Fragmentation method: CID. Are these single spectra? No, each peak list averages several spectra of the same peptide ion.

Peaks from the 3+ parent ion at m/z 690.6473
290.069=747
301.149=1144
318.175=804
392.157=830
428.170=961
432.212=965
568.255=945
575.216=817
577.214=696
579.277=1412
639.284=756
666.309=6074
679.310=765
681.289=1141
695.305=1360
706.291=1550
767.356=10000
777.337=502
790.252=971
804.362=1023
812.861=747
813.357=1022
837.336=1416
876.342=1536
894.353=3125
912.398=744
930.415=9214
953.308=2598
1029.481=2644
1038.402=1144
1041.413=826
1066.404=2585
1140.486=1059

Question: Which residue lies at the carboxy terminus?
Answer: Arginine, written R.

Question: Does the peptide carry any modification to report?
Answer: No reportable modification.

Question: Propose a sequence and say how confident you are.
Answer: TETNPYMGFVYTSFQER (99%)

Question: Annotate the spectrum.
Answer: 767.356 y6, 930.415 y7, 666.309 y5, 894.353 b8, 1029.481 y8, 706.291 b6, 876.342 b8-H2O, 837.336 b7, 579.277 y4, 695.305 internal PYMGFV, 1140.486 b10, 813.357 y13++ iso1, 432.212 y3, 428.170 b4-H2O, 392.157 internal PYM, 1041.413 b9, 812.861 y13++, 912.398 y7-H2O

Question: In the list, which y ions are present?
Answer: y3, y4, y5, y6, y7, y8 and y13.

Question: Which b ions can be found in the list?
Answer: b6, b7, b8, b9 and b10.

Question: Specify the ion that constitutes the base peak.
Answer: Assignment for m/z 767.356: y6, i.e. the last 6 residues (TSFQER), charge 1+.